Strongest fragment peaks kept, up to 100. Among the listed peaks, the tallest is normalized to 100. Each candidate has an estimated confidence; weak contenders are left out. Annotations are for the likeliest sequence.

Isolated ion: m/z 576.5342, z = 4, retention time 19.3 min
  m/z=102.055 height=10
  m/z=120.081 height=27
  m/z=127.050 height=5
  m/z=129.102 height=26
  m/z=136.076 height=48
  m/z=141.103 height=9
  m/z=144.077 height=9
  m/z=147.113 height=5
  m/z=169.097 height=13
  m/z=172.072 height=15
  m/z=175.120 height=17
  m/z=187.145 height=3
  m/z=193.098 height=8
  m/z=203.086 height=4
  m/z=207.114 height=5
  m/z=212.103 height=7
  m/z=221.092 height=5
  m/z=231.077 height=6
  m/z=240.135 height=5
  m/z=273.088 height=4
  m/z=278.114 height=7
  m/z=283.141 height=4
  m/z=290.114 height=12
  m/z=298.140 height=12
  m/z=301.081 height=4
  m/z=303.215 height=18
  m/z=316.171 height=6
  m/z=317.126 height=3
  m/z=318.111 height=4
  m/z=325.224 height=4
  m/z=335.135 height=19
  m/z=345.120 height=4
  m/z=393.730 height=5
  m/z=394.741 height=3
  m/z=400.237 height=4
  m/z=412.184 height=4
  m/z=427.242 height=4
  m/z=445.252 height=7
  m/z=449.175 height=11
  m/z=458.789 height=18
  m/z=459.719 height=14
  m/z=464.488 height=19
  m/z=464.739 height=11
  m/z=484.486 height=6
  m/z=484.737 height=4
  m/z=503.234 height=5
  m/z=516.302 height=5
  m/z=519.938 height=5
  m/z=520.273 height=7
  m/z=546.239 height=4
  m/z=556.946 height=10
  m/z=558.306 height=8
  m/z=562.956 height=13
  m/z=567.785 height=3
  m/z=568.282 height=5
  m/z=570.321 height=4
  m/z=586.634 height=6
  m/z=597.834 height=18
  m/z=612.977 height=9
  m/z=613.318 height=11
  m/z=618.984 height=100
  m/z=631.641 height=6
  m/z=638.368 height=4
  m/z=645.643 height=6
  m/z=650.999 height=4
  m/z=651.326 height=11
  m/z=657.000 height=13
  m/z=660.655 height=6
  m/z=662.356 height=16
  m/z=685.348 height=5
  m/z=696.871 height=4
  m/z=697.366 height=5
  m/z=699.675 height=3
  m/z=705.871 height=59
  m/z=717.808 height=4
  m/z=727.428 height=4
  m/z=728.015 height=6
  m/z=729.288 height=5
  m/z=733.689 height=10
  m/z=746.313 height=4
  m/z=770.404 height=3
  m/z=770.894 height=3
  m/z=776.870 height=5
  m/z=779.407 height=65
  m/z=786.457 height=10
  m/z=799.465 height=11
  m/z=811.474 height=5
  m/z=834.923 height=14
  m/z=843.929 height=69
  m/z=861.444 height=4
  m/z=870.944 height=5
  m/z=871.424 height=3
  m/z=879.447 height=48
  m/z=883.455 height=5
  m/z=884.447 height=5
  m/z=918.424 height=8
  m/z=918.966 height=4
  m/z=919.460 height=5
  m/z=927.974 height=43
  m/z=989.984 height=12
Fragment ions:
175.120 y1
303.215 y2
394.741 y6^2+
458.789 y7^2+
516.302 y8^2+
597.834 y9^2+
662.356 y10^2+
705.871 y11^2+
779.407 y12^2+
519.938 y12^3+
843.929 y13^2+
562.956 y13^3+
879.447 y14^2+
586.634 y14^3+
927.974 y15^2+
618.984 y15^3+
657.000 y16^3+
172.072 b2
335.135 b3
449.175 b4
746.313 b7
696.871 y11-18^2+
697.366 y11-17^2+
770.404 y12-18^2+
770.894 y12-17^2+
834.923 y13-18^2+
918.966 y15-18^2+
919.460 y15-17^2+
317.126 b3-18
318.111 b3-17
729.288 b7-17
144.077 a2
141.103 internal-PA-28
169.097 internal-PA
193.098 internal-GY-28
212.103 internal-NP
221.092 internal-GY
278.114 internal-YN
283.141 internal-NPA
298.140 internal-PAE
412.184 internal-NPAE
102.055 Imm-E
120.081 Imm-F
136.076 Imm-Y
520.273 y12^3+ 13C
Putative peptide: NGYNPAEFSEYDKSRLEKR - 99%
Elemental formula: C100H151N29O34
Intensity explained: 68%
From protein: Lysine--tRNA ligase (lysS, P0CW67)
Position in protein: 405-423
Protein's organism: Methanococcus maripaludis

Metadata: Organisms in this study: Nitratidesulfovibrio vulgaris str. Hildenborough and Methanococcus maripaludis S2. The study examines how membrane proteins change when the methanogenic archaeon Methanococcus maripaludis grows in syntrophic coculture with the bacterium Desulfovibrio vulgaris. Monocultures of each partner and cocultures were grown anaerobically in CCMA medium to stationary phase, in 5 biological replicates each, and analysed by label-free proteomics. Experimental condition: treatment: monoculture; material: whole cells; medium: CCMA medium, anaerobic, 37 °C; time: stationary phase. Cleaved with trypsin. Acquired on Orbitrap Exploris 480 with HCD.